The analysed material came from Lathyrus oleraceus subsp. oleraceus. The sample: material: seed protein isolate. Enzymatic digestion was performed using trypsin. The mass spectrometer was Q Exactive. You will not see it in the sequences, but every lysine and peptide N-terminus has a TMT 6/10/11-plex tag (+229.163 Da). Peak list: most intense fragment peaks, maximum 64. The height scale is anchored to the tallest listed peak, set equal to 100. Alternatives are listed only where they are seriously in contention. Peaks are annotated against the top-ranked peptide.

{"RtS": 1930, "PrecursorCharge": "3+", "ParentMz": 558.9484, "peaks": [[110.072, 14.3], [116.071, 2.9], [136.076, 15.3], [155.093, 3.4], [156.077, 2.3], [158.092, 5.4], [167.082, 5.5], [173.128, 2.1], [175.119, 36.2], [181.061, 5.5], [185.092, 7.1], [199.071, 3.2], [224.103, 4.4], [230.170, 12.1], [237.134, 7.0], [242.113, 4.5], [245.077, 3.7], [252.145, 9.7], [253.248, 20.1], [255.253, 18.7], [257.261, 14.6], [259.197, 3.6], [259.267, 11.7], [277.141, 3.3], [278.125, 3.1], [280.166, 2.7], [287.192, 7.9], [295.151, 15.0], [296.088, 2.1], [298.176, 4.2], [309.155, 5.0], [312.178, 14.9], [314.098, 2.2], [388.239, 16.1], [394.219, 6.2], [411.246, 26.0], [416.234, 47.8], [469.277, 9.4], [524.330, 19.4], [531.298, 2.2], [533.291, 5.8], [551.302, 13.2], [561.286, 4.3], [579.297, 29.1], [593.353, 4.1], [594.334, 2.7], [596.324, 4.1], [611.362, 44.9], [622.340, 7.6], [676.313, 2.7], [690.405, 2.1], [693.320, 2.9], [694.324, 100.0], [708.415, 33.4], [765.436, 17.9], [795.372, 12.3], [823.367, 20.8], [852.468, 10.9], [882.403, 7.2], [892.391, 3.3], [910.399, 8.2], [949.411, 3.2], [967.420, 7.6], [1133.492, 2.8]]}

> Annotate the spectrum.
m/z 110.07: imm(H)
m/z 136.08: imm(Y)
m/z 158.09: y1-NH3
m/z 167.08: internal PS-H2O
m/z 175.12: y1
m/z 185.09: internal PS
m/z 224.10: internal SGP-H2O
m/z 230.17: whole tag
m/z 237.13: internal VH
m/z 242.11: internal SGP
m/z 245.08: internal DE
m/z 259.20: a1
m/z 280.17: internal PSI-H2O
m/z 287.19: b1
m/z 295.15: y2-NH3
m/z 298.18: internal PSI
m/z 312.18: y2
m/z 388.24: a2
m/z 394.22: y3-NH3
m/z 411.25: y3
m/z 416.23: b2
m/z 524.33: y4
m/z 551.30: a3
m/z 561.29: b3-H2O
m/z 579.30: b3
m/z 593.35: y5-H2O
m/z 594.33: y5-NH3
m/z 611.36: y5
m/z 676.31: b4-H2O
m/z 690.41: y6-H2O
m/z 694.32: b4
m/z 708.42: y6
m/z 765.44: y7
m/z 795.37: a5
m/z 823.37: b5
m/z 852.47: y8
m/z 882.40: a6
m/z 892.39: b6-H2O
m/z 910.40: b6
m/z 949.41: b7-H2O
m/z 967.42: b7
m/z 1133.49: b9-H2O

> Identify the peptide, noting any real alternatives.
GEYDESGPSIVHR (99%)

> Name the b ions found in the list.
b1, b2, b3, b4, b5, b6 and b7.

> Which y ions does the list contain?
y1, y2, y3, y4, y5, y6, y7 and y8.

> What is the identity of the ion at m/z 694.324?
The peak at m/z 694.324 belongs to b4, i.e. the first 4 residues (GEYD), charge 1+.

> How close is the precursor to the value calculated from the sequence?
The m/z calculates to 558.9477, so the error is +1.3 ppm.